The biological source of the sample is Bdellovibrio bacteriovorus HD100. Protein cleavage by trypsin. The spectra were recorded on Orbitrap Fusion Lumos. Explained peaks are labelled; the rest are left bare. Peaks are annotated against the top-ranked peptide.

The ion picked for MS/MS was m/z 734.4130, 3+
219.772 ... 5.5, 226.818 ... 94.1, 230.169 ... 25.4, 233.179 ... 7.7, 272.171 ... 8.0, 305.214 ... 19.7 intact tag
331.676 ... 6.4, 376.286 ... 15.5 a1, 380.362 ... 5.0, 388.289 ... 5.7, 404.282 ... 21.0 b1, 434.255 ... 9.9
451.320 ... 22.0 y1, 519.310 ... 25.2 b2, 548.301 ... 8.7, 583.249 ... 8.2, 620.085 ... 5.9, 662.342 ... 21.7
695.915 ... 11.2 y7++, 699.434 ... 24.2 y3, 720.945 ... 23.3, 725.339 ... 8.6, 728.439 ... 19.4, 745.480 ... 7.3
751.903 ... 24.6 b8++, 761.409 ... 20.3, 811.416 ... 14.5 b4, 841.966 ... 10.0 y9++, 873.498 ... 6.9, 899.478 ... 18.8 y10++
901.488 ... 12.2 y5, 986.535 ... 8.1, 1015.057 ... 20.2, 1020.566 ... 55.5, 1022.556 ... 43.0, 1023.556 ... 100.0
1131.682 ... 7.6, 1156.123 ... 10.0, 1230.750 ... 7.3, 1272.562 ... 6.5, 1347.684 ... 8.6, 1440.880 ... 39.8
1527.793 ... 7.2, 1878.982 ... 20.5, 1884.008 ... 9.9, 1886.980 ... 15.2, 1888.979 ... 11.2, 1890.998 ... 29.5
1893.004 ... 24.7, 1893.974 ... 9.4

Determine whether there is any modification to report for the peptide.
Yes. On the peptide: a TMTpro tag on the N-terminus, a TMTpro tag on K6 and a TMTpro tag on K11.

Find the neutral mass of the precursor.
The expression (m/z − 1.00728) × 3 evaluates to 2200.217 Da.

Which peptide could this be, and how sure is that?
1) [+304.2071]-VDYEGK[+304.2071]SDTFK[+304.2071], 0.99

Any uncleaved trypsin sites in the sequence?
Uncut after K6; total 1.

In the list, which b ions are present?
b1, b2, b4 and b8.